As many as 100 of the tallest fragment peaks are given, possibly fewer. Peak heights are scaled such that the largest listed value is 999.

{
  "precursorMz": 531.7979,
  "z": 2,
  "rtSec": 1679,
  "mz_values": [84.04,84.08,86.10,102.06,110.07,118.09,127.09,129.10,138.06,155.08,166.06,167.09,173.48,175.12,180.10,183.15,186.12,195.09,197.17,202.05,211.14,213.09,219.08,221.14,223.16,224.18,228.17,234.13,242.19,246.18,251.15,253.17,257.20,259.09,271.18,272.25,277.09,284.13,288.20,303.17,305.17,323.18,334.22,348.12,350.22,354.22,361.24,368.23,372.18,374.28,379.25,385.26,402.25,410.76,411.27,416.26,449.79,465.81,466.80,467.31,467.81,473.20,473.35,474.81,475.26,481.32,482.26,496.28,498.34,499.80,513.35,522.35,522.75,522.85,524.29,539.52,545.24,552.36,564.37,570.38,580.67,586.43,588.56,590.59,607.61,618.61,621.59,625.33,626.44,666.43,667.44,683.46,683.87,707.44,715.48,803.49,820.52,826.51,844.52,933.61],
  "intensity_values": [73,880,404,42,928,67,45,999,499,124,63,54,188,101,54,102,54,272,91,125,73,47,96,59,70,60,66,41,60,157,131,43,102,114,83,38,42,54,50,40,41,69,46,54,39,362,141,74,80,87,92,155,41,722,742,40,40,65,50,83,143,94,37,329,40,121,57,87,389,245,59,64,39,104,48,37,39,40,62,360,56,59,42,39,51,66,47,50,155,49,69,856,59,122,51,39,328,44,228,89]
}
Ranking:
#1 AM(ox)EELVKKV - very likely
Modifications: oxidation on M2 | Formula: C46H83N11O15S | Backbone bonds with an ion: 8 of 8 | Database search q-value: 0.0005 | Source protein: Teashirt homolog 3 (TSHZ3, Q63HK5) | Position in protein: 609-617 | Organism: Homo sapiens | Measured neutral mass: 1061.581 Da
Explained peaks: {"84.04": "immonium E-H2O", "84.08": "immonium K-NH3", "86.10": "immonium L/I", "102.06": "immonium E", "118.09": "y1", "155.08": "b2-CH4SO", "219.08": "b2", "228.17": "y2-H2O", "246.18": "y2", "284.13": "b3-CH4SO", "348.12": "b3", "374.28": "y3", "473.35": "y4", "496.28": "y8^2", "499.80": "precursor-CH4SO^2", "586.43": "y5", "625.33": "b6-CH4SO", "715.48": "y6", "826.51": "y7-H2O", "844.52": "y7"}
Probable second peptide in the scan: KLHGKPIRI, 2+, precursor 531.35. Ions: b2 242.19, y2 288.20, b3 379.25, y4 498.34, b5 564.37, y5 626.44, y6 683.46, y7 820.52, y8 933.61

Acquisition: Sampled organism(s): Homo sapiens. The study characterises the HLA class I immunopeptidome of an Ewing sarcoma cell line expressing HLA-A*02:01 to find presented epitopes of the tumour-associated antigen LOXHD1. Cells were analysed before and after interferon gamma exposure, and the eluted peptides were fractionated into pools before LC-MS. Experimental condition: run type: fraction series; strain: SK-N-MC expressing HLA-A*02:01; material: cells; health: Ewing sarcoma; treatment: interferon gamma; dose: 100 IU/mL; time: 24 h; extract: HLA class I peptides (bb7.2 immunoprecipitation); fraction: 6. The peptides were not produced by a protease digestion step. Spectra from Orbitrap Fusion, fragmentation method HCD.